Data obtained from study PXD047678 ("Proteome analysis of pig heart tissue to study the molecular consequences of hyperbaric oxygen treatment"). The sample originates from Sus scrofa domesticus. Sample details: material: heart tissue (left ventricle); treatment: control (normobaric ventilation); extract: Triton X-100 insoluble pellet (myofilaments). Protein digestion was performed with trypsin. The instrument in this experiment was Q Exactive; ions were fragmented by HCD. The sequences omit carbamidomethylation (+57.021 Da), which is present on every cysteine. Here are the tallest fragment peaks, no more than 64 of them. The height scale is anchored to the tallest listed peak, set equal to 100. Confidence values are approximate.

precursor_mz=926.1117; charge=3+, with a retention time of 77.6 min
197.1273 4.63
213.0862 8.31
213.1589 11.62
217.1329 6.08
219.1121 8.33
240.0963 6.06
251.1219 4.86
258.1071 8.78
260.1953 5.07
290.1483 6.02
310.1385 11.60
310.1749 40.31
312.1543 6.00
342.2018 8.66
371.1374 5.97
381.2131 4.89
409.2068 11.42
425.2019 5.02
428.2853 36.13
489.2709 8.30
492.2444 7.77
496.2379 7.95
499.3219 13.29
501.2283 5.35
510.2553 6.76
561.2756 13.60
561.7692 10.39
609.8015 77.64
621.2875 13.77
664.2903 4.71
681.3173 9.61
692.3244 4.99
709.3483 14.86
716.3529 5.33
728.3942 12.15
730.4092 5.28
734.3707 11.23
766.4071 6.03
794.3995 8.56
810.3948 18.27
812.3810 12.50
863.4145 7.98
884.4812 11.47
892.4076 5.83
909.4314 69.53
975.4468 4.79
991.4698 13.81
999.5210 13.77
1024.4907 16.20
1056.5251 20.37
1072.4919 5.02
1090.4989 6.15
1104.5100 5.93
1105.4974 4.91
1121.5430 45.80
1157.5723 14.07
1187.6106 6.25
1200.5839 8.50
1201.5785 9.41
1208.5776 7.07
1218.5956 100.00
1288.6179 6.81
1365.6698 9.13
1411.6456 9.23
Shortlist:
1) FSKEEIEQMFAAFPPDVTGNLDYK 0.99
Modifications: none
Molecular formula: C127H186N28O40S
Calculated monoisotopic mass: 2775.3102 Da
Precursor mass error: +1.1 ppm
Share of listed intensity explained: 59%
Backbone bonds with an ion: 13 of 23
Observed mass: 2775.313 Da
Order not shown by the fragments: F1-E4, M9-A12, D16-V17, G19-L21, Y23-K24
Ion assignments:
213.0862,internal PD
219.1121,internal FA
240.0963,internal EQ-H2O
258.1071,internal EQ
290.1483,internal FAA
310.1385,internal PPD
310.1749,y_2
312.1543,internal PDV
409.2068,internal PPDV
425.2019,y_3
492.2444,b_4
496.2379,b_8 2+
510.2553,internal PPDVT
561.2756,y_10 2+
609.8015,y_11 2+
621.2875,b_5
692.3244,y_6-NH3
709.3483,y_6
716.3529,b_6-H2O
734.3707,b_6
810.3948,y_7
863.4145,b_7
975.4468,b_17-NH3 2+
991.4698,b_8
1024.4907,y_9
1121.5430,y_10
1200.5839,y_11-H2O
1201.5785,y_11-NH3
1218.5956,y_11
1365.6698,y_12
1411.6456,b_12